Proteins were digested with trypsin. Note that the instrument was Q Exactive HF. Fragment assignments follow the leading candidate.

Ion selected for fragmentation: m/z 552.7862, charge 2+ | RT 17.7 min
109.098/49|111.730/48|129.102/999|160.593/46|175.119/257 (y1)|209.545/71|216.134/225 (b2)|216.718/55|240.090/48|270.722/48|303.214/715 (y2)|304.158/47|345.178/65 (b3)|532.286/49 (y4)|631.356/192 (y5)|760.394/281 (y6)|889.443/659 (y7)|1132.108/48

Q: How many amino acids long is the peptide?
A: A total of 9 residues.

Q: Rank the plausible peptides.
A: SKEEVNDKR, probability 0.99

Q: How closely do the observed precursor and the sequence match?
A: The theoretical m/z is 552.7858, which gives an error of +0.7 ppm.